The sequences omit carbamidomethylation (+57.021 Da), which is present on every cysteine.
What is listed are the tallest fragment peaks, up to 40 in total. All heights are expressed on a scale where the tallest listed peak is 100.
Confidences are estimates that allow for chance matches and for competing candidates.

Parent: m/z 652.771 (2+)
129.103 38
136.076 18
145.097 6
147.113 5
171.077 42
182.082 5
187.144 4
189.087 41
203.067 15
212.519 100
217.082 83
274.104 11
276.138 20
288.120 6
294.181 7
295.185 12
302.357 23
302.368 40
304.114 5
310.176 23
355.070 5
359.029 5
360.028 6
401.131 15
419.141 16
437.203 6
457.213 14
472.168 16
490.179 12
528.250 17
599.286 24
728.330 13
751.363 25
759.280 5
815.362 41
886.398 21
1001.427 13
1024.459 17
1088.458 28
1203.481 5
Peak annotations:
- 136.076: imm. Y
- 182.082: y(1)
- 189.087: a(2)
- 203.067: int. DS
- 217.082: b(2)
- 274.104: int. SDA
- 276.138: int. M(ox)K
- 288.120: int. ASE
- 304.114: b(3)
- 310.176: y(2)
- 401.131: b(4)-H2O
- 419.141: b(4)
- 457.213: y(3)
- 472.168: b(5)-H2O
- 490.179: b(5)
- 528.250: y(4)
- 599.286: y(5)
- 728.330: y(6)
- 751.363: y(7)-CH4SO
- 759.280: b(8)-H2O
- 815.362: y(7)
- 886.398: y(8)
- 1001.427: y(9)
- 1024.459: y(10)-CH4SO
- 1088.458: y(10)
- 1203.481: y(11)
Peptide: TDSDASEAAM(ox)KY
Posterior probability: 99%
Other possibilities: none close
Mods: oxidation on M10
Theoretical neutral mass: 1303.5238 Da
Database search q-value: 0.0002
Species: Legionella pneumophila
Cleavage: one end was not made by the enzyme

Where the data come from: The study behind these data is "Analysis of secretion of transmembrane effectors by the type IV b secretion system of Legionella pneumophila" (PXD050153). This one is from Legionella pneumophila. Peptides were produced with trypsin as the protease. For these measurements the instrument was Q Exactive and fragmentation was done by HCD.